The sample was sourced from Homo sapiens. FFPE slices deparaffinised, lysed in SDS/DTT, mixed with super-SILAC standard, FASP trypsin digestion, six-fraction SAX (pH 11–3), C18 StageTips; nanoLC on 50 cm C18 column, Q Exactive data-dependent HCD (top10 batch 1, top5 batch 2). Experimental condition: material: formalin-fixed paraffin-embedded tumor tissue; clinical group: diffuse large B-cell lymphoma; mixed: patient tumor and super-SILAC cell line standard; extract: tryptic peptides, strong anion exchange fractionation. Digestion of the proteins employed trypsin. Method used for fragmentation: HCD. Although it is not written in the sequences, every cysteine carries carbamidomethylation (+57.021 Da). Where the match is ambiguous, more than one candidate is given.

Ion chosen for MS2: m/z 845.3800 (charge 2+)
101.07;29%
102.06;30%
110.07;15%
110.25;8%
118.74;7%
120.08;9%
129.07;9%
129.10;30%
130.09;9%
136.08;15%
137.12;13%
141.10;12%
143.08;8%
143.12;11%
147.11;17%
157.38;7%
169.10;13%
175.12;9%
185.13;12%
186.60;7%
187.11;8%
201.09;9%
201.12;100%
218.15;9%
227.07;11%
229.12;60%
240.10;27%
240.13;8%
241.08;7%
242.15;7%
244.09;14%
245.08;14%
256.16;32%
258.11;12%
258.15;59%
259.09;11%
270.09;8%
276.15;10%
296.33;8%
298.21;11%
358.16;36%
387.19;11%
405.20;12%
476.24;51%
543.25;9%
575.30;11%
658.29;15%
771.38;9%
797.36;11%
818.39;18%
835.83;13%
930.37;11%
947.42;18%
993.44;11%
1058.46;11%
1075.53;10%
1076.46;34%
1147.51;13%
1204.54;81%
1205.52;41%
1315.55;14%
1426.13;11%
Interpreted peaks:
147.11 y1
276.15 y2
405.20 y3
476.24 y4
575.30 y5
818.39 y7
947.42 y8
1076.46 y9
1147.51 y10
1204.54 y11
229.12 b2
358.16 b3
543.25 b5
129.10 y1-18
130.09 y1-17
258.15 y2-18
387.19 y3-18
1058.46 y9-18
1315.55 y12-17
658.29 y12-17^2
201.12 a2
129.07 GA internal
201.09 AQ(+0.98) internal
227.07 ED-18 internal
240.10 EQ-18 internal
241.08 Q(+0.98)E-18 internal
244.09 DQ internal
245.08 ED internal
258.11 EQ internal
259.09 Q(+0.98)E internal
101.07 Q immonium
102.06 E immonium
Sequence: DLEQGAQ(+0.98)EDQVAEEK
Certainty: 99%
Lower-ranked matches: -
Modifications: deamidation on Q7 | Calculated monoisotopic mass: 1688.7377 Da | Precursor error: +4.6 ppm | Share of listed intensity explained: 69% | Bonds covered: 12 of 14 | Species: Homo sapiens | Observed mass: 1688.745 Da